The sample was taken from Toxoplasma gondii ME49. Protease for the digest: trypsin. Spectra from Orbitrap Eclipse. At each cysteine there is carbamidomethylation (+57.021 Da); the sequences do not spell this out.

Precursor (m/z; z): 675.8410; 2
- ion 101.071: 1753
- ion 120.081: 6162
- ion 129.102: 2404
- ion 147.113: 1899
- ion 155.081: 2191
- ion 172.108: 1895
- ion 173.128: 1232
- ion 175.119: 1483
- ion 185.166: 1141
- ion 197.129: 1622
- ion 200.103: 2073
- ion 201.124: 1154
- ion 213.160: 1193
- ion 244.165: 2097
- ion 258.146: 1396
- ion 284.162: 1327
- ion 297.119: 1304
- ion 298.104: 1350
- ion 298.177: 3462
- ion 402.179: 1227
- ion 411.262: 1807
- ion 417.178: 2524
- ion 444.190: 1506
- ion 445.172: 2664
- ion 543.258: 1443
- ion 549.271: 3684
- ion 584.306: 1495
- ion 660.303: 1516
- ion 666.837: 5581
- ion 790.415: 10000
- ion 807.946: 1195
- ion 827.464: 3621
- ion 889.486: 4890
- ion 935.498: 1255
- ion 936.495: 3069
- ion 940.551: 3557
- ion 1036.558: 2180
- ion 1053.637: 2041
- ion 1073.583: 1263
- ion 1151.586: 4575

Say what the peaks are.
a1: 101.071
imm F: 120.081
y1-18: 129.102
y1: 147.113
a2: 172.108
int(VI-28): 185.166
b2: 200.103
int(VI): 213.160
y2-18: 258.146
b3-18: 297.119
b3-17: 298.104
int(IQC): 402.179
b4-18: 444.190
b4-17: 445.172
b5-18: 543.258
y4: 549.271
y5-17: 660.303
prec-18^2: 666.837
y6: 790.415
y7: 889.486
y8: 1036.558
y9: 1151.586

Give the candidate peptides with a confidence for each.
QADFVIQCLEK 99%

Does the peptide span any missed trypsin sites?
Zero missed sites.

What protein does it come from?
PGAP1 family protein (TGME49_205040, S8GDV6), residues 344 to 354.

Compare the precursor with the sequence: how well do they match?
The expected m/z is 675.8397, making the error +1.9 ppm.

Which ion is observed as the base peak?
The peak at m/z 790.415 is assigned to y6, which represents the last 6 residues (IQCLEK), charge 1+.